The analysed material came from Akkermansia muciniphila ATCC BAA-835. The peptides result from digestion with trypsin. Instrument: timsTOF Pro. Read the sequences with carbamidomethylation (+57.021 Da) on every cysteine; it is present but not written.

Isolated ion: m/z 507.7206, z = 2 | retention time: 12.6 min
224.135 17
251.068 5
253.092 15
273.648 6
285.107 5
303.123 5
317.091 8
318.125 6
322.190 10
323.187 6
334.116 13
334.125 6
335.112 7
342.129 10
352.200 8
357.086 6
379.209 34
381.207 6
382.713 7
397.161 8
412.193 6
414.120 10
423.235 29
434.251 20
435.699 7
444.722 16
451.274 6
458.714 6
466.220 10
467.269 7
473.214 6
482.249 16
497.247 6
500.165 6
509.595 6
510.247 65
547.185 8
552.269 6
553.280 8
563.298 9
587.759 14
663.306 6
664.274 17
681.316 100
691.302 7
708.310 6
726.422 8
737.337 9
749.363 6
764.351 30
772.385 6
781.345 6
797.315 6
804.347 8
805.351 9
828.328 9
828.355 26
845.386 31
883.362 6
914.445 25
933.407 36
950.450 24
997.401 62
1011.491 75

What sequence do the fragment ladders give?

The precursor's neutral mass is 1013.427 Da, given m/z 507.7206 and charge 2+.

y ladder, read from the C-terminal end, beginning with water plus a proton (19.018):
y2 322.190: +303.172 = a mass that would fit F + R
y3 423.235: +101.045 = T
y4 552.269: +129.034 = E
y5 681.316: +129.047 = E
y6 828.355: +147.039 = M(+15.99)
From the final y ion to the whole peptide (MH+): 186.08 = W

From these steps alone: WM(+15.99)EET{303.172}.

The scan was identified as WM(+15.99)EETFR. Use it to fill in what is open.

303.172 Da is FR, whose residues add up to 303.170.
Whole peptide: calculated 1013.428 Da, measured 1013.427.

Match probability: 0.99
Interpreted peaks: y2 322.190; b2 334.125; y3 423.235; y4 552.269; y5-H2O 663.306; y5 681.316; y6 828.355